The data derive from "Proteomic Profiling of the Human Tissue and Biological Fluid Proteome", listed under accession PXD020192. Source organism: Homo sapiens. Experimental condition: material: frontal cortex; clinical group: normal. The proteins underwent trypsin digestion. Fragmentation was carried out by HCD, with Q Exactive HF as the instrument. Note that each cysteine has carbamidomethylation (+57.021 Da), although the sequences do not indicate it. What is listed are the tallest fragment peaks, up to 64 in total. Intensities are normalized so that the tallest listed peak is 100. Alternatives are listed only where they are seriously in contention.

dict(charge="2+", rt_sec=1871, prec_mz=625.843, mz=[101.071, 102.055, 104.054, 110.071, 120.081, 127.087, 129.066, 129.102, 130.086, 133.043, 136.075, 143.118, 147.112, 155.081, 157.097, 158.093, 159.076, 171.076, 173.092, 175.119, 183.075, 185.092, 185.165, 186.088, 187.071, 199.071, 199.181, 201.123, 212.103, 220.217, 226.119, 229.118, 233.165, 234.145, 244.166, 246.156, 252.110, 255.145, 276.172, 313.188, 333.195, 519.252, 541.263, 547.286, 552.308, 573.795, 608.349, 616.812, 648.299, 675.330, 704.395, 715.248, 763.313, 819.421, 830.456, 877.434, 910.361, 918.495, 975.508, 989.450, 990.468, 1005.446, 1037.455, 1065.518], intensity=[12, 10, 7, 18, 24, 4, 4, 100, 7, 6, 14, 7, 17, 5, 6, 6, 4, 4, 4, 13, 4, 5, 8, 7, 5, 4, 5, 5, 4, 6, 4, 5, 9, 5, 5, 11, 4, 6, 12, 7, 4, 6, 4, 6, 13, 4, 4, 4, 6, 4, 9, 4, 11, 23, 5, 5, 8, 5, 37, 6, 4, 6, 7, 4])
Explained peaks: 147.112 [y1+]; 234.145 [y2+]; 704.395 [y7+]; 819.421 [y8+]; 918.495 [y9+]; 975.508 [y10+]; 552.308 [y11++]; 276.172 [b2+]; 333.195 [b3+]; 547.286 [b5+]; 129.102 [y1-H2O+]; 130.086 [y1-NH3+]; 101.071 [Q immonium]; 120.081 [F immonium]
Rank 1: FKGVDAQGTLSK (0.99)
Modifications: none
Elemental formula: C55H91N15O18
Calculated monoisotopic mass: 1249.6667 Da
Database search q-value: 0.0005
Protein: Myelin basic protein (MBP, P02686)
Residues: 275-286
Protein's organism: Homo sapiens
Peptide ends: one end was not made by the enzyme
Stretches of unproven order: A6-L10